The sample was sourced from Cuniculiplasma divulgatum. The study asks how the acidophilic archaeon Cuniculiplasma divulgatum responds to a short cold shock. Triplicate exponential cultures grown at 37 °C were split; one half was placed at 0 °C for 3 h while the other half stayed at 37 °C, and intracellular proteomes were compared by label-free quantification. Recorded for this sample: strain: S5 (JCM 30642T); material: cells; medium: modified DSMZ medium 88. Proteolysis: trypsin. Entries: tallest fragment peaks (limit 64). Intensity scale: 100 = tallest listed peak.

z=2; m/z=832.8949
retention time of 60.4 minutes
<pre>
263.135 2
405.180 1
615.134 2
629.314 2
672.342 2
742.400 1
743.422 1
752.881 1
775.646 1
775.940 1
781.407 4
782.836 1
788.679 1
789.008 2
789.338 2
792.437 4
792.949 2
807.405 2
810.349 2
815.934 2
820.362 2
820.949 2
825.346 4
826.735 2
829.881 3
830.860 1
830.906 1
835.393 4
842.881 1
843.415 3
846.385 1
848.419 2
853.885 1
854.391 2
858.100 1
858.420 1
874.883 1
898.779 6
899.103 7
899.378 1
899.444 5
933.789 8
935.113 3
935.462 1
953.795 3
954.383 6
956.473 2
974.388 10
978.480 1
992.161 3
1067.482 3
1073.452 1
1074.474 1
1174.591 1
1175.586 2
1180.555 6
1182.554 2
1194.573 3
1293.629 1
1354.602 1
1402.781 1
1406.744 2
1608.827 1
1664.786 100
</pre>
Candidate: ANEGILIEGFESDDR (90%)
Modified residues: none
Monoisotopic mass: 1663.7689 Da
Precursor mass error: +3.8 ppm
Matched intensity: 47%
Backbone bonds with an ion: 6 of 14
Stretches of unproven order: A1-G4, G9-S12, D13-R15
Fragment annotation:
m/z 405.18: y3
m/z 825.35: y7
m/z 954.38: y8
m/z 1067.48: y9
m/z 1180.56: y10
m/z 1293.63: y11
m/z 1664.79: prec